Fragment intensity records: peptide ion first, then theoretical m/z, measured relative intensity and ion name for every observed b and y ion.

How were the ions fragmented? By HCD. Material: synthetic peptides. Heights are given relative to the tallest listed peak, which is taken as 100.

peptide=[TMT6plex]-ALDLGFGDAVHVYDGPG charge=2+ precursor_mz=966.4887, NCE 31
173.092 | 6.00 (y2)
230.114 | 5.00 (y3)
301.207 | 5.00 (b1)
345.140 | 2.00 (y4)
414.291 | 4.00 (b2)
508.204 | 4.00 (y5)
529.318 | 20.00 (b3)
607.272 | 2.00 (y6)
642.402 | 5.00 (b4)
663.356 | 100.00 (b11(2+))
699.424 | 10.00 (b5)
712.890 | 40.99 (b12(2+))
744.331 | 12.00 (y7)
794.422 | 21.00 (b13(2+))
846.492 | 5.00 (b6)
851.936 | 38.99 (b14(2+))
880.446 | 15.00 (b15(2+))
903.514 | 2.00 (b7)
1018.541 | 17.00 (b8)
1089.578 | 21.00 (b9)
1188.646 | 42.99 (b10)
1290.575 | 1.00 (y13)
1325.705 | 6.00 (b11)
1403.659 | 2.00 (y14)
1424.774 | 1.00 (b12)
1587.837 | 1.00 (b13)

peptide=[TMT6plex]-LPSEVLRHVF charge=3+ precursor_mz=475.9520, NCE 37
166.086 | 16.00 (y1)
265.155 | 6.00 (y2)
343.254 | 62.01 (b1)
402.214 | 5.00 (y3)
512.821 | 100.00 (b7(2+))
527.339 | 24.00 (b3)
558.315 | 11.00 (y4)
581.351 | 42.99 (b8(2+))
630.885 | 3.00 (b9(2+))
656.382 | 48.00 (b4)
671.399 | 33.01 (y5)
755.450 | 18.01 (b5)
770.467 | 18.99 (y6)
868.534 | 12.00 (b6)
899.510 | 8.00 (y7)
986.542 | 6.00 (y8)
1024.635 | 7.00 (b7)
1083.595 | 2.00 (y9)

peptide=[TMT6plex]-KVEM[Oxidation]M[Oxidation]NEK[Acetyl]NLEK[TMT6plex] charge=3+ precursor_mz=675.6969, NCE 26
367.209 | 14.00 (b4(2+))
376.276 | 66.99 (y1)
440.727 | 15.00 (b5(2+))
451.779 | 11.00 (y5(2+))
457.334 | 35.01 (b2)
497.749 | 14.00 (b6(2+))
505.318 | 100.00 (y2)
562.270 | 38.99 (b7(2+))
586.376 | 25.00 (b3)
618.402 | 58.01 (y3)
646.840 | 10.00 (y8(2+))
647.323 | 60.01 (b8(2+))
704.344 | 30.00 (b9(2+))
720.357 | 8.00 (y9(2+))
732.445 | 97.02 (y4)
760.886 | 62.01 (b10(2+))
825.407 | 11.00 (b11(2+))
880.447 | 16.00 (b5)
902.551 | 40.99 (y5)
994.490 | 11.00 (b6)
1031.593 | 9.00 (y6)
1123.532 | 15.00 (b7)

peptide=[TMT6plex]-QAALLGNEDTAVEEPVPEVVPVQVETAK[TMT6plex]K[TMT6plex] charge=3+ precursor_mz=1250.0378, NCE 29
358.229 | 4.84 (b1)
376.276 | 6.45 (y1)
429.266 | 4.84 (b2)
453.313 | 4.84 (y4(2+))
500.303 | 11.29 (b3)
517.834 | 1.61 (y5(2+))
567.368 | 1.61 (y6(2+))
613.387 | 14.51 (b4)
631.398 | 4.84 (y7(2+))
726.471 | 29.03 (b5)
729.458 | 74.17 (y9(2+))
733.534 | 6.45 (y2)
778.992 | 12.90 (y10(2+))
783.493 | 6.45 (b6)
804.571 | 4.84 (y3)
828.527 | 6.45 (y11(2+))
897.536 | 6.45 (b7)
905.618 | 8.06 (y4)
941.574 | 79.05 (y13(2+))
1026.578 | 11.29 (b8)
1034.661 | 11.29 (y5)
1039.635 | 27.42 (y15(2+))
1104.156 | 6.45 (y16(2+))
1133.729 | 8.06 (y6)
1141.605 | 16.13 (b9)
1168.677 | 6.45 (y17(2+))
1242.653 | 12.90 (b10)
1261.788 | 8.06 (y7)
1304.254 | 3.23 (y20(2+))
1313.690 | 24.19 (b11)
1360.856 | 3.23 (y8)
1412.758 | 29.03 (b12)
1457.909 | 100.00 (y9)
1511.821 | 3.23 (y24(2+))
1541.801 | 17.74 (b13)
1556.978 | 17.74 (y10)
1656.046 | 4.84 (y11)
1670.844 | 37.08 (b14)
1866.965 | 30.64 (b16)
1882.141 | 32.25 (y13)

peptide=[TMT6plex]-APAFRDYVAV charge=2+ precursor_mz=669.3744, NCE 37
118.086 | 7.00 (y1)
189.123 | 20.00 (y2)
301.207 | 100.00 (b1)
386.737 | 12.00 (b5(2+))
398.260 | 4.00 (b2)
444.250 | 71.00 (b6(2+))
469.297 | 29.00 (b3)
525.782 | 23.00 (b7(2+))
575.316 | 37.99 (b8(2+))
610.835 | 27.00 (b9(2+))
616.366 | 24.00 (b4)
722.383 | 4.00 (y6)
869.452 | 9.00 (y7)
887.494 | 3.00 (b6)
940.489 | 4.00 (y8)
1037.542 | 99.02 (y9)
1050.557 | 3.00 (b7)
1149.625 | 4.00 (b8)